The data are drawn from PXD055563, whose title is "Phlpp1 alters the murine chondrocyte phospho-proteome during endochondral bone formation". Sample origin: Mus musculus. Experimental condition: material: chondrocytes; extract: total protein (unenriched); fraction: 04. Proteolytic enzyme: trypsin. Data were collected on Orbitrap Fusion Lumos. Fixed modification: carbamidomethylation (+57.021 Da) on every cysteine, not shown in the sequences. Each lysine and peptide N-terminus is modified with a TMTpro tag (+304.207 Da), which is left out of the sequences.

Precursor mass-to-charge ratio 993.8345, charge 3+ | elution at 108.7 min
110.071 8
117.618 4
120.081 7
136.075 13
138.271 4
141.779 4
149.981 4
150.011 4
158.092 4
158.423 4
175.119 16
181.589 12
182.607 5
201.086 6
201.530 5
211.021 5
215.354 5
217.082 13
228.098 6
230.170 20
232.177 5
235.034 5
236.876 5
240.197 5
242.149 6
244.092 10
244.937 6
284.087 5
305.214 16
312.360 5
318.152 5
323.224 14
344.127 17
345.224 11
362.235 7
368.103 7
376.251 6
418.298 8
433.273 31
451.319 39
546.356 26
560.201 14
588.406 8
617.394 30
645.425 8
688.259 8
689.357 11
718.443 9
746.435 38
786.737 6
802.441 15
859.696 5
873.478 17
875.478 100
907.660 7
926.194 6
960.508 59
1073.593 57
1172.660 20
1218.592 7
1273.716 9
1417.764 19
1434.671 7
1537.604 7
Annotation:
  175.119 y1
  345.224 y3
  689.357 y6
  802.441 y7
  873.478 y8
  960.508 y9
  1073.593 y10
  1172.660 y11
  1273.716 y12
  1417.764 y14
  433.273 b1
  546.356 b2
  617.394 b3
  746.435 b4
  875.478 b5
  1218.592 b8
  1434.671 b10
  158.092 y1-NH3
  718.443 a4
  201.086 AE internal
  217.082 DT internal
  242.149 IQ internal
  244.092 DQ internal
  344.127 PMD internal
  560.201 PMDTD internal
  688.259 PMDTDQ internal
  305.214 cleaved tag
Top candidate: QLAEEPMDTDQGSTVLSAIQSEVAR
Confidence: secure
Mods: only the fixed ones | Molecular formula: C118[13C]7H208N32[15N]2O47S | Mass error: -0.4 ppm | Share of listed intensity explained: 67% | Source protein: Isoform 2 of Ubiquitin carboxyl-terminal hydrolase isozyme L5 (Uchl5, Q9WUP7-2) | Location: 241-265 | Organism: Mus musculus | Precursor neutral mass: 2978.482 Da | Order not fixed by the main ion series: P6-D8, T9-D10, G12-S13, Q20-E22, V23-A24